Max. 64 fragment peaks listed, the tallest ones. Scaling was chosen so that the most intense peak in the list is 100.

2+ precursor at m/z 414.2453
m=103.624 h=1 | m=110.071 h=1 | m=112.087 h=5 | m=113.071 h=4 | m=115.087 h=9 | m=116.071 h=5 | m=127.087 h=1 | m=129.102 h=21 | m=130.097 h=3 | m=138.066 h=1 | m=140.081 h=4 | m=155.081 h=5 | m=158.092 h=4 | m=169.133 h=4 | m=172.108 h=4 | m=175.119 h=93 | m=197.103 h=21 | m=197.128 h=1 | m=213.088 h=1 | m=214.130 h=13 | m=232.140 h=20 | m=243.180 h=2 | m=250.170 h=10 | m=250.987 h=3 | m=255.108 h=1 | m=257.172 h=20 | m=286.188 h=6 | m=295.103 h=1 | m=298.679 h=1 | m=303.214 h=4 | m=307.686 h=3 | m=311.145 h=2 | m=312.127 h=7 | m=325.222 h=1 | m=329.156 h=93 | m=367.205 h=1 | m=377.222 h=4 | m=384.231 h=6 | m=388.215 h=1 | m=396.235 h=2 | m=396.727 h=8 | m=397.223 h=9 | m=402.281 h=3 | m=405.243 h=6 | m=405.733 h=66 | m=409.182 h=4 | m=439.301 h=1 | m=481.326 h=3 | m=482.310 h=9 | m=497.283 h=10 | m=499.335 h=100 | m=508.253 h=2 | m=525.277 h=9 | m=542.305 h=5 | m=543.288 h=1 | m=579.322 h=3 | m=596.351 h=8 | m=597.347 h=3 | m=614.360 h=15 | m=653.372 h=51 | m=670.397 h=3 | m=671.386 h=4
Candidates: {"GRDPVKR": "99%"}
Explained intensity: 79%
Bonds covered: 5 of 6
Stretches of unproven order: G1-R2
Peak identities:
m=103.624 h=1 ? | m=110.071 h=1 ? | m=112.087 h=5 imm(R-NH3) | m=113.071 h=4 ? | m=115.087 h=9 ? | m=116.071 h=5 ? | m=127.087 h=1 ? | m=129.102 h=21 ? | m=130.097 h=3 ? | m=138.066 h=1 ? | m=140.081 h=4 ? | m=155.081 h=5 ? | m=158.092 h=4 y1-NH3 | m=169.133 h=4 int PV-CO | m=172.108 h=4 ? | m=175.119 h=93 y1 | m=197.103 h=21 b2-NH3 | m=197.128 h=1 int PV | m=213.088 h=1 int DP | m=214.130 h=13 b2 | m=232.140 h=20 ? | m=243.180 h=2 ? | m=250.170 h=10 y4²⁺ | m=250.987 h=3 ? | m=255.108 h=1 ? | m=257.172 h=20 ? | m=286.188 h=6 y2-NH3 | m=295.103 h=1 ? | m=298.679 h=1 y5-H2O²⁺ | m=303.214 h=4 y2 | m=307.686 h=3 y5²⁺ | m=311.145 h=2 b3-H2O | m=312.127 h=7 b3-NH3 | m=325.222 h=1 int PVK | m=329.156 h=93 b3 | m=367.205 h=1 ? | m=377.222 h=4 y6-NH3²⁺ | m=384.231 h=6 ? | m=388.215 h=1 ? | m=396.235 h=2 ? | m=396.727 h=8 ? | m=397.223 h=9 ? | m=402.281 h=3 y3 | m=405.243 h=6 precursor-H2O²⁺ | m=405.733 h=66 precursor-NH3²⁺ | m=409.182 h=4 b4-NH3 | m=439.301 h=1 ? | m=481.326 h=3 y4-H2O | m=482.310 h=9 y4-NH3 | m=497.283 h=10 a5 | m=499.335 h=100 y4 | m=508.253 h=2 b5-NH3 | m=525.277 h=9 b5 | m=542.305 h=5 ? | m=543.288 h=1 ? | m=579.322 h=3 ? | m=596.351 h=8 y5-H2O | m=597.347 h=3 ? | m=614.360 h=15 y5 | m=653.372 h=51 b6 | m=670.397 h=3 ? | m=671.386 h=4 ?

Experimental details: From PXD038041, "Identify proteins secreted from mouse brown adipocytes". Organism: Mus musculus. Sample details: strain: immortalized brown preadipocytes; material: conditioned medium of differentiated brown adipocytes; medium: serum-free medium, 24 h; extract: 3-kDa concentrated secreted proteins, in-gel tryptic digest. The protease used was trypsin. Analysis was carried out on Q Exactive.